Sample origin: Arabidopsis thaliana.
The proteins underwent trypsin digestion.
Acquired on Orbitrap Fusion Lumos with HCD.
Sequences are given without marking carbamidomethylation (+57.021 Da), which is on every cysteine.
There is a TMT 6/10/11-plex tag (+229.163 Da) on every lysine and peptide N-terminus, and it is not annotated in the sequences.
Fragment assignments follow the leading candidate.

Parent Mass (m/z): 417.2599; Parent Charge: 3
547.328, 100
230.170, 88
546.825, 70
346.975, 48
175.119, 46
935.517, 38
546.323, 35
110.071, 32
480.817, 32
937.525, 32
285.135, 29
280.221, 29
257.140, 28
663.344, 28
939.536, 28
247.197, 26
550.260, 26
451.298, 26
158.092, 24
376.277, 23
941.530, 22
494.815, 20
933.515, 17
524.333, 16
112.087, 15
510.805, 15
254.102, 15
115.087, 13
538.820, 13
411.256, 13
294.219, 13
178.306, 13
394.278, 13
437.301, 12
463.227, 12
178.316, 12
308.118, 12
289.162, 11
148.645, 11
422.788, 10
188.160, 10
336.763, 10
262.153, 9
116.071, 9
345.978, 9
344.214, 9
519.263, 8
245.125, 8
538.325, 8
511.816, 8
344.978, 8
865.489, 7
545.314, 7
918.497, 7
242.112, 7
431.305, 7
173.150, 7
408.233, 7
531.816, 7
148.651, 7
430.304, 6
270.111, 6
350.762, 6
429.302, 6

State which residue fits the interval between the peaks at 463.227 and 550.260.
The gap comes to 87.033. The residue that fits is serine (S), residue mass 87.032.

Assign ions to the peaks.
112.087 R-NH3 immonium, 158.092 y_1-NH3, 175.119 y_1, 230.170 cleaved tag, 245.125 y_2-NH3, 262.153 y_2, 294.219 b_1++, 350.762 b_2++, 394.278 b_3++, 411.256 p-H2O+++, 422.788 b_4++, 451.298 b_5++, 463.227 y_5, 494.815 b_6++, 538.325 b_7++, 550.260 y_6, 663.344 y_7

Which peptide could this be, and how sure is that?
#1 KISGGSSR (confidence 90%)
#2 KLSGGSSR (confidence 5%)

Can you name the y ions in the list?
y1, y2, y5, y6 and y7.

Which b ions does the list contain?
b1, b2, b3, b4, b5, b6 and b7.

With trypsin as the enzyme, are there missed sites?
1 (after K1).

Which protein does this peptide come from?
Regulator of chromosome condensation (RCC1) family protein (C24_LOCUS21845, A0A5S9Y3Q2), residues 374 to 381; the same sequence is also encoded elsewhere (other genes: 8).